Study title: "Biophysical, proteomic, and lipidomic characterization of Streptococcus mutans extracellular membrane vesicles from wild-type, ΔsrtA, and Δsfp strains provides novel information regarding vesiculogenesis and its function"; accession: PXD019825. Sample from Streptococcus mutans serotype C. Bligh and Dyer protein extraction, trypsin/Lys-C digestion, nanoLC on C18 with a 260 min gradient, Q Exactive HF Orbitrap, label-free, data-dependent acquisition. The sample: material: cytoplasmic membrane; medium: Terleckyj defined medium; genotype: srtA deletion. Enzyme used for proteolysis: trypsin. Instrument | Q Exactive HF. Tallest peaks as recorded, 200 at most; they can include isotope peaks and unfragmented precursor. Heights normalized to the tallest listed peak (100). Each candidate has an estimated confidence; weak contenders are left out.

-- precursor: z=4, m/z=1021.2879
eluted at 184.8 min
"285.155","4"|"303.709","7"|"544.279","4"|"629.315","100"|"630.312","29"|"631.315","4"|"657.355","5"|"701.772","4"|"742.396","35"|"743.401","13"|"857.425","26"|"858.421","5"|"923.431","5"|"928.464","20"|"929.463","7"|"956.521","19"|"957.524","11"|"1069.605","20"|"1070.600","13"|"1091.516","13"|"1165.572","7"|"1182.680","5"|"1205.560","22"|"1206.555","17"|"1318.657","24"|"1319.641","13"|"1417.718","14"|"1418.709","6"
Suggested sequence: GVQKPEFGLILGSGLGELAEEIENALVLNYADIPNWGR
Match probability: 0.90
Formula: C185H289N47O57
Monoisotopic mass: 4081.1160 Da
Error: +1.6 ppm
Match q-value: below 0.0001
Organism: Streptococcus mutans
Observed mass: 4081.122 Da
Order not shown by the fragments: G1-Q3, K4-L9, G12-L26, P34-R38
Annotation: b3 at 285.155; internal PEFGL at 544.279; y5 at 629.315; y5 iso1 at 630.312; y5 iso2 at 631.315; internal PEFGLI at 657.355; y6 at 742.396; y6 iso1 at 743.401; y7 at 857.425; y7 iso1 at 858.421; y8 at 928.464; y8 iso1 at 929.463; b9 at 956.521; b9 iso1 at 957.524; b10 at 1069.605; b10 iso1 at 1070.600; y9 at 1091.516; b11 at 1182.680; y10 at 1205.560; y10 iso1 at 1206.555; y11 at 1318.657; y12 at 1417.718